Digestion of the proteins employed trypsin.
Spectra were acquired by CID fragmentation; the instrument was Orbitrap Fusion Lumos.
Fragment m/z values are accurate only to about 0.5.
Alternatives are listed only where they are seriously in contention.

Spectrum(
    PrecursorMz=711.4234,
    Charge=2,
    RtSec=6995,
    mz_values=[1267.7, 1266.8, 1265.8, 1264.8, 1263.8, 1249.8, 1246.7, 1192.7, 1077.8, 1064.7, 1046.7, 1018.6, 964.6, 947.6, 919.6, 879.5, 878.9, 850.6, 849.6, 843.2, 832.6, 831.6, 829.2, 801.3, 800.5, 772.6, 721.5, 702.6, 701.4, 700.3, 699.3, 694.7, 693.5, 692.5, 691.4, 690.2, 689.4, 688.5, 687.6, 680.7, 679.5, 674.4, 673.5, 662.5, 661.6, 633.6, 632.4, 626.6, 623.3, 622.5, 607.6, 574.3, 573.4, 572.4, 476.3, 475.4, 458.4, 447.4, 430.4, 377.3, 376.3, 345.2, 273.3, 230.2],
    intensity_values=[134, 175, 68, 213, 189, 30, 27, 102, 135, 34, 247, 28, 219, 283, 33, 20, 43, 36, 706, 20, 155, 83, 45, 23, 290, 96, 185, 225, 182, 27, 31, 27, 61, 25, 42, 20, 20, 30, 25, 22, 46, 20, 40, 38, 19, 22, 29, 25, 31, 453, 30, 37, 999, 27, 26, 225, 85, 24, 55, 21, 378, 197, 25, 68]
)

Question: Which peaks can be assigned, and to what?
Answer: y1 +K[+229.1629] at 376.3; y2 +V at 475.4; y3 +F at 622.5; y4 +V at 721.5; y5 +Q at 849.6; y6 +D at 964.6; y7 +I at 1077.8; b1 +[+229.1629]-D at 345.2; b2 +I at 458.4; b3 +D at 573.4; b4 +Q at 701.4; b5 +V at 800.5; b6 +F at 947.6; b7 +V at 1046.7; y5-18 at 831.6; y5-17 at 832.6; a2 at 430.4; a4 at 673.5; a5 at 772.6; a6 at 919.6; a7 at 1018.6; parent-18(2+) at 702.6; y1 iso1 at 377.3; y2 iso1 at 476.3; b3 iso1 at 574.3; y3 iso1 at 623.3; b5 iso1 at 801.3; y5 iso1 at 850.6

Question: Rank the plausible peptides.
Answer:
  [+229.1629]-DIDQVFVK[+229.1629] - 0.99

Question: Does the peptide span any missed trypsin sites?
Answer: The peptide contains none.

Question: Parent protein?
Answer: DNA-binding protein SMUBP-2 (IGHMBP2, P38935), residues 299 to 306.

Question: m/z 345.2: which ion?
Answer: Peak at m/z 345.2, assigned b1: the first residue (D), charge 1+.

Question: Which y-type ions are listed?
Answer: y1, y2, y3, y4, y5, y6 and y7.